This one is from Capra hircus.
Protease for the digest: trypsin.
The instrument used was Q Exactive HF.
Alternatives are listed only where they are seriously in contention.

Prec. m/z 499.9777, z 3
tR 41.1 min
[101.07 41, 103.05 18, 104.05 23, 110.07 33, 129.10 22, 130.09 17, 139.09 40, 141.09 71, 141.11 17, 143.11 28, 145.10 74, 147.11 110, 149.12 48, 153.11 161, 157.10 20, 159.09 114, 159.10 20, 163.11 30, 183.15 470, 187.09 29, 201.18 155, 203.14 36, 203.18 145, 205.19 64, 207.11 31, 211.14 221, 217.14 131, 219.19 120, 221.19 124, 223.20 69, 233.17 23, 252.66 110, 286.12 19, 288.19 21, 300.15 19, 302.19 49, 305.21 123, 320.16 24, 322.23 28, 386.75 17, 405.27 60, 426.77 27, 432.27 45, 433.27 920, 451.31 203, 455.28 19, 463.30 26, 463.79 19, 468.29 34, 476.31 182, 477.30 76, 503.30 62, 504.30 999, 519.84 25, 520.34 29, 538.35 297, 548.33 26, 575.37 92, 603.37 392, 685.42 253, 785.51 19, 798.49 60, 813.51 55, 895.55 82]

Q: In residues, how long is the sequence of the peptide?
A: Its length is 8 residues.

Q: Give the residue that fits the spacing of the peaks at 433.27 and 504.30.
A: The match is alanine (A): gap 71.03, residue mass 71.04.

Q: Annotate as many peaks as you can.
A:
- 101.07: immonium Q
- 183.15: internal-PL-CO
- 211.14: internal-PL
- 305.21: intact tag
- 405.27: a1
- 433.27: b1
- 451.31: y1
- 476.31: a2
- 504.30: b2
- 520.34: y2-H2O
- 538.35: y2
- 575.37: a3
- 603.37: b3
- 685.42: y3
- 785.51: a5
- 798.49: y4
- 813.51: b5
- 895.55: y5

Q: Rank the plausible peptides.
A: [+304.2054]-QAVPLFSK[+304.2054]
Confidence in the match: very high

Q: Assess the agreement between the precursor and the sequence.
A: The expected m/z is 499.9798, making the error -4.2 ppm.

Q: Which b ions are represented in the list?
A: b1, b2, b3 and b5.